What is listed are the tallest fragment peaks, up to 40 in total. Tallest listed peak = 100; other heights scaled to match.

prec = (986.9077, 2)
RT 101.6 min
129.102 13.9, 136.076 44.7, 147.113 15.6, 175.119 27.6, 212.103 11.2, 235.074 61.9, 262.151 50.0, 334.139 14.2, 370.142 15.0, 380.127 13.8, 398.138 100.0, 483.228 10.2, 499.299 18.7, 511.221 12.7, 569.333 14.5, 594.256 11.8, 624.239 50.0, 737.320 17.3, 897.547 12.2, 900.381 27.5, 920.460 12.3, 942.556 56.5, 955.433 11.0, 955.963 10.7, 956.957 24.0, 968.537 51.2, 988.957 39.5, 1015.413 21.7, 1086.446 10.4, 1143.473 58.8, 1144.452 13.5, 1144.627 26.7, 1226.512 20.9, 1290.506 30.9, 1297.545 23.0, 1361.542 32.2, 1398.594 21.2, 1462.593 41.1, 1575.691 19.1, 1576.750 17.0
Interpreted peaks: 398.138 b3 | 235.074 b2 | 1143.473 y10 | 624.239 y5 | 262.151 y2 | 136.076 immonium Y | 1462.593 y13 | 1361.542 y12 | 1290.506 y11 | 175.119 y1 | 900.381 y7 | 1297.545 y12-CH4SO | 1015.413 y8 | 1398.594 y13-CH4SO | 1226.512 y11-CH4SO | 737.320 y6 | 370.142 a3 | 334.139 b3-CH4SO | 380.127 b3-H2O | 511.221 b4 | 594.256 b5-H2O | 1086.446 y9 | 483.228 a4
Shortlist:
1) M[Oxidation]SYLTAM[Oxidation]GADYLSC[Carbamidomethyl]DSR | confident
Mods: oxidation on M1, oxidation on M7 and carbamidomethylation on C14 | Molecular formula: C80H125N21O31S3 | Intensity explained: 66% | Bonds covered: 13 of 16 | From protein: Tight junction protein 2 (TJP2, Q9UDY2)

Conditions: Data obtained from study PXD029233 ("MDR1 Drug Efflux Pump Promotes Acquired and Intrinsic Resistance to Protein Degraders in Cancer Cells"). Sampled organism(s): Homo sapiens. Sample conditions: strain: SUM159; material: cancer cells; resistance: MZ1-resistant; extract: total proteome. The protease here was trypsin. The fragments were produced by HCD.